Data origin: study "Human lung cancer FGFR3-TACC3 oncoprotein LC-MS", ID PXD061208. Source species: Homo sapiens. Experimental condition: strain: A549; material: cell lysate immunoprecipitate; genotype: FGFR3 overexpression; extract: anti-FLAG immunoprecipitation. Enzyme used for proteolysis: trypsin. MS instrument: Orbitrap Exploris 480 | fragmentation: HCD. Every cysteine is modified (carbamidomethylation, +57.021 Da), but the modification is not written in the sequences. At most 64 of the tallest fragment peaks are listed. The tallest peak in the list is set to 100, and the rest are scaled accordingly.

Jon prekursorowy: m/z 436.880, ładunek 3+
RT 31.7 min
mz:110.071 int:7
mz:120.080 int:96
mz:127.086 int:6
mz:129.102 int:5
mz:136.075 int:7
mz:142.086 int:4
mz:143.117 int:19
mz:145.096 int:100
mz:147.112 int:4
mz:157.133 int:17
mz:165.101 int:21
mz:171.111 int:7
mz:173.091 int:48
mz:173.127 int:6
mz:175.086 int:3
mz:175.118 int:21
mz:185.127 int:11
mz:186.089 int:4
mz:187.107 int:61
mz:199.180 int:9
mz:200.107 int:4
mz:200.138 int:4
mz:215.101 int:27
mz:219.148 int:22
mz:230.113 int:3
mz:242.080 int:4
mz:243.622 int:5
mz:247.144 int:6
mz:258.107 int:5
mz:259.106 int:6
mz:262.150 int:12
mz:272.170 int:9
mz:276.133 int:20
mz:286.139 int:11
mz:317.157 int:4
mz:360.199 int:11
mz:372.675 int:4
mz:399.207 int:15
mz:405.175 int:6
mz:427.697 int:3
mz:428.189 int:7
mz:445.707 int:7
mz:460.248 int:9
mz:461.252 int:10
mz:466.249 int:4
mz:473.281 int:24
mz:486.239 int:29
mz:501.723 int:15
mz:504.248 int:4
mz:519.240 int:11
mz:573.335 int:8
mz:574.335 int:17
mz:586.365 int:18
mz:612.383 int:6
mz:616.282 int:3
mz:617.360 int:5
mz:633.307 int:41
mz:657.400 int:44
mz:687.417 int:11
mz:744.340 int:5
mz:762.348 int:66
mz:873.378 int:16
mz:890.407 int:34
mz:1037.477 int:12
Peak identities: [(175.118, "y1 +R"), (262.150, "y2 +S"), (399.207, "y3 +H"), (200.107, "y3++"), (486.239, "y4 +S"), (243.622, "y4++"), (633.307, "y5 +F"), (317.157, "y5++"), (762.348, "y6 +E"), (890.407, "y7 +Q"), (445.707, "y7++"), (1037.477, "y8 +F"), (519.240, "y8++"), (173.091, "b2 +TA"), (616.282, "y5-NH3"), (744.340, "y6-H2O"), (372.675, "y6-H2O++"), (873.378, "y7-NH3"), (145.096, "a2"), (143.117, "internal AV-CO"), (171.111, "internal AV"), (219.148, "internal VF-CO"), (230.113, "internal QE-CO"), (247.144, "internal VF"), (258.107, "internal QE"), (276.133, "internal FQ"), (405.175, "internal FQE"), (110.071, "imm. H"), (120.080, "imm. F")]
Best candidate: TAVFQEFSHSR
Assignment confidence: 99%
Modified residues: none | Molecular formula: C58H85N17O18 | Monoisotopic mass: 1307.6258 Da | Bond coverage: 9 of 10 | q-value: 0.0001 | Source protein: ATP-dependent DNA helicase DDX31 (DDX31, Q9H8H2) | Neutral mass: 1307.618 Da | Residues the ladder does not order: T1-A2